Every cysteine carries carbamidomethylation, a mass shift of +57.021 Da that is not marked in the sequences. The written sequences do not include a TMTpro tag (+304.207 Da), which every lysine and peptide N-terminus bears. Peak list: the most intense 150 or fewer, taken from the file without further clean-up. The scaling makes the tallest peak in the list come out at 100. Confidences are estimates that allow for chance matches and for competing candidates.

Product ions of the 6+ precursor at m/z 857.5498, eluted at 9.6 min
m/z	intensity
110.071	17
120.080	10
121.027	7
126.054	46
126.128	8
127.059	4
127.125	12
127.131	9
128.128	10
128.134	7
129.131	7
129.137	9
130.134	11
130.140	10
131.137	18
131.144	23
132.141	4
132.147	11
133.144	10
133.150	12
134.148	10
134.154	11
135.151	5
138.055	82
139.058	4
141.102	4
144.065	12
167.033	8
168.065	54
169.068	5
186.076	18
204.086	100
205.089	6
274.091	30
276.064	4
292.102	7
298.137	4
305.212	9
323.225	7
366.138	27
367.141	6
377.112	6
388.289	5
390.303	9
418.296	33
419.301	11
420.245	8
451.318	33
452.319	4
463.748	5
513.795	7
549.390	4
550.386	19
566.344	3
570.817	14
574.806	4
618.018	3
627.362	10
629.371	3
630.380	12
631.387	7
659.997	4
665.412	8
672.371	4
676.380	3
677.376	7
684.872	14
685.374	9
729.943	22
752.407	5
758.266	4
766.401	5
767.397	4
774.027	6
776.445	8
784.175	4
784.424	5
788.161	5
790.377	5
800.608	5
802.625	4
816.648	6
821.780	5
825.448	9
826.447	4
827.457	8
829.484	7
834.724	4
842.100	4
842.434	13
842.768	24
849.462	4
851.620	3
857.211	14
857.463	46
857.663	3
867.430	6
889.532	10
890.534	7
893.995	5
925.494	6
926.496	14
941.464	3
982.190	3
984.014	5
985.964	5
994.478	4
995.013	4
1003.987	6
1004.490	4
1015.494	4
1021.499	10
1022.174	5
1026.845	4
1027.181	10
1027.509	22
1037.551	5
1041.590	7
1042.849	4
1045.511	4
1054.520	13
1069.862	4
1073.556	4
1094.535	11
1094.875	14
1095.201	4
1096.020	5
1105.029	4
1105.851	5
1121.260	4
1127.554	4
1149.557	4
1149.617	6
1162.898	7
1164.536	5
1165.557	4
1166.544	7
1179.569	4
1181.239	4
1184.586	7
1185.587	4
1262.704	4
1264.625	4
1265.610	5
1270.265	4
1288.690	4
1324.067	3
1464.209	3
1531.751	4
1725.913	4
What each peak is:
110.071,immonium H
120.080,immonium F
126.128,reporter
127.125,reporter
127.131,reporter
128.128,reporter
128.134,reporter
129.131,reporter
129.137,reporter
130.134,reporter
130.140,reporter
131.137,reporter
131.144,reporter
132.141,reporter
132.147,reporter
133.144,reporter
133.150,reporter
134.148,reporter
134.154,reporter
135.151,reporter
138.055,HexNAc fragment
139.058,HexNAc fragment 13C
144.065,HexNAc fragment
168.065,HexNAc-2H2O
169.068,HexNAc-2H2O 13C
186.076,HexNAc-H2O
204.086,HexNAc
205.089,HexNAc 13C
274.091,NeuAc-H2O
276.064,int. CD
292.102,NeuAc
305.212,intact tag
366.138,HexHexNAc
367.141,HexHexNAc 13C
377.112,int. TCD
420.245,b1
451.318,y1
452.319,y1 13C
463.748,y5²⁺
513.795,b7²⁺
550.386,y2
570.817,b8²⁺
627.362,b9²⁺
665.412,y3
677.376,b4
684.872,b10²⁺
685.374,b10²⁺ 13C
766.401,b11²⁺
776.445,b5
825.448,y4
826.447,y4 13C
827.457,y4 13C2
857.211,prec⁶⁺
867.430,b13²⁺
889.532,b6
890.534,b6 13C
926.496,y5
994.478,b16-H2O²⁺
1026.845,Y0³⁺
1027.181,Y0³⁺ 13C
1027.509,Y0³⁺ 13C2
1073.556,y6
1094.535,Y1³⁺
1094.875,Y1³⁺ 13C
1095.201,Y1³⁺ 13C2
1127.554,b18²⁺
1270.265,Y4³⁺
Peptide: DGSIVIHNLDYSDN[Glycan:HexNAc4Hex5Fuc1NeuAc1]GTFTCDVK selected as M+2 - good
Elemental formula: C200[13C]14H339N35[15N]4O102S; Calculated mass: 5137.2610 Da; Cleavages seen: 16 of 21; Neutral mass: 5139.255 Da (M+2 peak)

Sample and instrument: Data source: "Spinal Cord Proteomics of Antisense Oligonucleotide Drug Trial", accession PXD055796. In terms of species, the sample is from Homo sapiens. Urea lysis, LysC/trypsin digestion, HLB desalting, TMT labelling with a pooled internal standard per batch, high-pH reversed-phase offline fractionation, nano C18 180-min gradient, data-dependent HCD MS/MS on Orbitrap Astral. Conditions of this sample: run type: fraction series; material: spinal cord tissue; extract: high-pH reversed-phase peptide fraction; fraction: 60. Protease: trypsin. The peptide ions were fragmented by HCD; the mass spectrometer was Orbitrap Astral.